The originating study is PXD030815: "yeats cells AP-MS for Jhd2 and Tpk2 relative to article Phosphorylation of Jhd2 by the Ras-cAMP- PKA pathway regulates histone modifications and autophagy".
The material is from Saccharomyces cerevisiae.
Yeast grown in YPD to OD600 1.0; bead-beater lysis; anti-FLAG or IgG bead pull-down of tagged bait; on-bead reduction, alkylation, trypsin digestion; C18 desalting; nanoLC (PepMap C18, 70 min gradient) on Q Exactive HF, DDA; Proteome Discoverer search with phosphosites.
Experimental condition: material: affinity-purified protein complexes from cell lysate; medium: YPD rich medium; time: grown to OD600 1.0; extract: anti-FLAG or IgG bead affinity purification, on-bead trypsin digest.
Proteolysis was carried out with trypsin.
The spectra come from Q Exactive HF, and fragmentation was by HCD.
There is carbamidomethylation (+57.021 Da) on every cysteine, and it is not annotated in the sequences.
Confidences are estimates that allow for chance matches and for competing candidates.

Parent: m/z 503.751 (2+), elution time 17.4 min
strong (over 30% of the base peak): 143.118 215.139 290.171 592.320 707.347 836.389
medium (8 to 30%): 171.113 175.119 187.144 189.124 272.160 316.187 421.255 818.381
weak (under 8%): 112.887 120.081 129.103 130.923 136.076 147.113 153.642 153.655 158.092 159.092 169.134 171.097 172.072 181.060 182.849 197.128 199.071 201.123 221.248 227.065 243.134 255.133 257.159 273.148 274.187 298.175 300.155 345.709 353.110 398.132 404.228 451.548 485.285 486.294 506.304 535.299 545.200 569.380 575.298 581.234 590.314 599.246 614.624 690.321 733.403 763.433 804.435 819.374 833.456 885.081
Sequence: GLEDGNFVR (99%)
Mods: none | Monoisotopic mass: 1005.4880 Da | Matched intensity: 68% | Bond coverage: 7 of 8 | Protein's organism: Saccharomyces cerevisiae | Neutral mass: 1005.487 Da | Cleavage: one end was not made by the enzyme
Peak labels:
immonium F: 120.081
a2: 143.118
y1-NH3: 158.092
b2: 171.113
internal-GN: 172.072
y1: 175.119
internal-LE-CO: 215.139
internal-LE: 243.134
y2-NH3: 257.159
a3: 272.160
y2: 274.187
b3: 300.155
y3-NH3: 404.228
y3: 421.255
y4: 535.299
y5-NH3: 575.298
y5: 592.320
y6-NH3: 690.321
y6: 707.347
y7-H2O: 818.381
y7: 836.389